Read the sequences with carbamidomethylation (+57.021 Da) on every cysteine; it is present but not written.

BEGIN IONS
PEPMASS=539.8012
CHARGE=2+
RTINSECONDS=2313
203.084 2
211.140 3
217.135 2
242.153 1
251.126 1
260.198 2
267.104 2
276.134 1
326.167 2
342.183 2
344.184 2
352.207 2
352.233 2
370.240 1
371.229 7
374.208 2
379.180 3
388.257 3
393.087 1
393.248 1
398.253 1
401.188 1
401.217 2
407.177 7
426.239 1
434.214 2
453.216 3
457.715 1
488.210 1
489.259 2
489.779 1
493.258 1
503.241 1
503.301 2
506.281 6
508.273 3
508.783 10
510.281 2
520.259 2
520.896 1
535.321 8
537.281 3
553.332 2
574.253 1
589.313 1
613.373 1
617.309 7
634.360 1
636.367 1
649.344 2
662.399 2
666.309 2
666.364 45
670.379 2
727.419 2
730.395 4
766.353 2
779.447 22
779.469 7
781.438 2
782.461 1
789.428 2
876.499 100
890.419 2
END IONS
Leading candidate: TTPLMFQIK (0.99)
Calculated mass: 1077.5893 Da | Precursor error: -1.3 ppm | Backbone bonds with an ion: 6 of 8 | Protein match: DUF599 domain-containing protein (CCNA_01070, A0A0H3C5G8) | Observed mass: 1077.588 Da | Stretches of unproven order: I8-K9
Fragment assignments: y2 260.20; int(FQ) 276.13; int(PLM) 342.18; y3-NH3 371.23; y3 388.26; int(MFQ) 407.18; int(LMFQ) 520.26; y4 535.32; int(PLMFQ) 617.31; y5-NH3 649.34; y5 666.36; int(PLMFQI) 730.40; y6 779.45; y7 876.50

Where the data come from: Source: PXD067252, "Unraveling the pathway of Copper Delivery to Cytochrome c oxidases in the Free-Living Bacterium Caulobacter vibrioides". The sample was prepared from Caulobacter vibrioides NA1000. Recorded for this sample: strain: NA1000; material: whole cells. Protease used: trypsin. Instrument = timsTOF Pro.